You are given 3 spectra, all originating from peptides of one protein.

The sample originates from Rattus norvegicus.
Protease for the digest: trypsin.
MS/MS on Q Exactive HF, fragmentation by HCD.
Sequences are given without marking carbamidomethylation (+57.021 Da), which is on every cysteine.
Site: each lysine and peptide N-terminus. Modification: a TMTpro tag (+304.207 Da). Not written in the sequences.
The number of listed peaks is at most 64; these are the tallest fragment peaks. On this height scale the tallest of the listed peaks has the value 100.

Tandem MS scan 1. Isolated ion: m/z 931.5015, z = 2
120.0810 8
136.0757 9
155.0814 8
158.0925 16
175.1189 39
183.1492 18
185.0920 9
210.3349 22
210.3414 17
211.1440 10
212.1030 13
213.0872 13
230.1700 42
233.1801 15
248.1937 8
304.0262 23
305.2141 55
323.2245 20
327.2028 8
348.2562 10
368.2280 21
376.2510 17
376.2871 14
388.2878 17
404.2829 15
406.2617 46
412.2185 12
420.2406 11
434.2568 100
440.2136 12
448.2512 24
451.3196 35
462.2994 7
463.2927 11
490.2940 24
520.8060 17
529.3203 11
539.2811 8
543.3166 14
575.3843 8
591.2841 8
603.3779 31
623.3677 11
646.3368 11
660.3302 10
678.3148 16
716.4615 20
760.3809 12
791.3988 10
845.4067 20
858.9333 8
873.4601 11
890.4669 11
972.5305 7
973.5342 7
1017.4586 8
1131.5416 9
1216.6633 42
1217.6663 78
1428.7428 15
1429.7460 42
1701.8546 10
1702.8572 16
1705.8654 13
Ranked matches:
  EPDGGLVVLSGGGTSGR (confidence 0.99)
Fragment assignments:
* 158.09 = y1-NH3
* 175.12 = y1
* 305.21 = cleaved tag
* 327.20 = int(GGLV)
* 406.26 = a1
* 434.26 = b1
* 440.21 = int(PDGGL)
* 539.28 = int(PDGGLV)
* 591.28 = y7
* 646.34 = b3
* 678.31 = y8
* 760.38 = b5
* 791.40 = y9
* 873.46 = b6
* 890.47 = y10
* 972.53 = b7
* 973.53 = b7 isotope
* 1216.66 = y14
* 1428.74 = y16

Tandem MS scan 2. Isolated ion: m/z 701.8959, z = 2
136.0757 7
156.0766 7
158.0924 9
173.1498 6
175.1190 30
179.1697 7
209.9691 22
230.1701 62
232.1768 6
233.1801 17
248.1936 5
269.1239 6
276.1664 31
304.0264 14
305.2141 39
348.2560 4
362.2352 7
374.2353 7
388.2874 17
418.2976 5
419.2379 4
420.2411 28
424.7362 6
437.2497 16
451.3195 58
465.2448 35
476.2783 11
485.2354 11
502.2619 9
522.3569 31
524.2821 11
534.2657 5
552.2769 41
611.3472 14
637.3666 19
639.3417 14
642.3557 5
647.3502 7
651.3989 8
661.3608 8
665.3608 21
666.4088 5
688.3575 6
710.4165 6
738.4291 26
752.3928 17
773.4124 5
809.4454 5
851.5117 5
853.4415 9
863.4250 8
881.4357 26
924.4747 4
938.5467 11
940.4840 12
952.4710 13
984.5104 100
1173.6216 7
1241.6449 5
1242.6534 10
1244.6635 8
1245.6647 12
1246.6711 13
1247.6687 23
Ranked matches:
  CSISEAK (confidence 0.99)
Fragment assignments:
* 305.21 = cleaved tag
* 437.25 = a1
* 451.32 = y1
* 465.24 = b1
* 522.36 = y2
* 524.28 = a2
* 534.27 = b2-H2O
* 552.28 = b2
* 637.37 = a3
* 647.35 = b3-H2O
* 651.40 = y3
* 665.36 = b3
* 738.43 = y4
* 752.39 = b4
* 851.51 = y5
* 853.44 = a5
* 863.43 = b5-H2O
* 881.44 = b5
* 924.47 = a6
* 938.55 = y6
* 952.47 = b6
Apparently also in the isolation window: DPNGLTPETR (2+), giving y1 175.12, y2 276.17, y4 502.26, b4 688.36, y7 773.41, y9 984.51

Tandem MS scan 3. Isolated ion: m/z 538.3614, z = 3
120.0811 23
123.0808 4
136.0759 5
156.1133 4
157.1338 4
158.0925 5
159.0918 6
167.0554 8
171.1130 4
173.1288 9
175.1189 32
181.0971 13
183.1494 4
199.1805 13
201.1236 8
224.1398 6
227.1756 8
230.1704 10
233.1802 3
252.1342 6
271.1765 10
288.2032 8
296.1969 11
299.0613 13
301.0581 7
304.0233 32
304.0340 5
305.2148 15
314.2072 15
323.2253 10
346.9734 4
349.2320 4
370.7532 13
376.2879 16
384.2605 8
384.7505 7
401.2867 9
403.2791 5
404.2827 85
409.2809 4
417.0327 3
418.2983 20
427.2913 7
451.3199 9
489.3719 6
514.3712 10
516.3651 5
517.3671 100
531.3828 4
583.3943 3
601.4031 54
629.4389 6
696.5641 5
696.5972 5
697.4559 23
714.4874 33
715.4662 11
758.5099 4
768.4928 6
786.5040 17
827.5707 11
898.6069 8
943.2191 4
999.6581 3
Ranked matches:
  VIPTALLSLLLR (confidence 0.99)
Fragment assignments:
* 158.09 = y1-NH3
* 173.13 = int(LS-CO)
* 175.12 = y1
* 199.18 = int(LL-CO)
* 201.12 = int(LS)
* 227.18 = int(LL)
* 271.18 = y2-NH3
* 288.20 = y2
* 296.20 = int(LLS-H2O)
* 305.21 = cleaved tag
* 314.21 = int(LLS)
* 349.23 = y6-NH3²⁺
* 376.29 = a1
* 384.26 = y3-NH3
* 401.29 = y3
* 404.28 = b1
* 427.29 = int(LLSL)
* 489.37 = a2
* 514.37 = y4
* 517.37 = b2
* 583.39 = y5-H2O
* 601.40 = y5
* 697.46 = b4-H2O
* 714.49 = y6
* 715.47 = b4
* 758.51 = a5
* 768.49 = b5-H2O
* 786.50 = b5
* 827.57 = y7
* 898.61 = y8
* 999.66 = y9

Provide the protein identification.
Glucokinase regulatory protein (Gckr, Q07071).

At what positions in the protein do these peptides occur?
EPDGGLVVLSGGGTSGR (96-112), VIPTALLSLLLR (570-581), CSISEAK (582-588).

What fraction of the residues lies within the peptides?
Residues covered: 36; residues in the protein: 627; coverage: 6%.